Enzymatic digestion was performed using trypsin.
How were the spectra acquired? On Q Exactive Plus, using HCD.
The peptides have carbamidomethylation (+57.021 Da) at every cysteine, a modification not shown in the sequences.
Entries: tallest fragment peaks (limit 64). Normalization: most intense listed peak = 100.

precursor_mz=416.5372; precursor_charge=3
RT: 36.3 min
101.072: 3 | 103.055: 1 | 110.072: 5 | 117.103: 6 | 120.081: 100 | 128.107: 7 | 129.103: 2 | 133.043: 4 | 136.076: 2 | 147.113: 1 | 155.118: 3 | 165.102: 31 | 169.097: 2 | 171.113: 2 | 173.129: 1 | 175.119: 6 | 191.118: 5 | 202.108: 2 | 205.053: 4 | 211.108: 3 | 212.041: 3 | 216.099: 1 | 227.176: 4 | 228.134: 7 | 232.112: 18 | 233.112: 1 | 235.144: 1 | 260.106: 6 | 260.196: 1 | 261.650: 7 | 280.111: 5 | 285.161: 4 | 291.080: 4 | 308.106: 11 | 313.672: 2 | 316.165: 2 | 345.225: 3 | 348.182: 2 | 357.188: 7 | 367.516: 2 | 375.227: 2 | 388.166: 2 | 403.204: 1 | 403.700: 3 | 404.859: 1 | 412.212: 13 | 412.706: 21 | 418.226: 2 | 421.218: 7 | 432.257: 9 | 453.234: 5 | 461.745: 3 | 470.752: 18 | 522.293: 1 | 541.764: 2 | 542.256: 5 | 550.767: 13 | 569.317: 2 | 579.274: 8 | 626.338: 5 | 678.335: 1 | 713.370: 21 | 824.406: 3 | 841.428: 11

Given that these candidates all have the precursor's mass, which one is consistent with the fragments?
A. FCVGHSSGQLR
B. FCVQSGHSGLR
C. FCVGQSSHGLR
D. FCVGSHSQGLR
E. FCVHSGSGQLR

The answer is B. b and y ions matched in the spectrum: 7 for A, 14 for B, 9 for C, 8 for D and 7 for E.

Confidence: firm
Fragment ions:
Imm-Q: 101.072
Imm-H: 110.072
Imm-F: 120.081
Imm-C(cam): 133.043
internal-GL: 171.113
y1: 175.119
internal-QS: 216.099
internal-VQ: 228.134
internal-CV-CO: 232.112
internal-CV: 260.106
a2: 280.111
y5 2+: 285.161
b2: 308.106
y6 2+: 313.672
y3: 345.225
y7-H2O 2+: 348.182
y7 2+: 357.188
y10 3+: 367.516
internal-CVQ: 388.166
y8-H2O 2+: 412.212
y8-NH3 2+: 412.706
y8 2+: 421.218
y4: 432.257
y9-H2O 2+: 461.745
y9 2+: 470.752
y10-H2O 2+: 541.764
y10-NH3 2+: 542.256
y10 2+: 550.767
y5: 569.317
y6: 626.338
y7: 713.370
y8-NH3: 824.406
y8: 841.428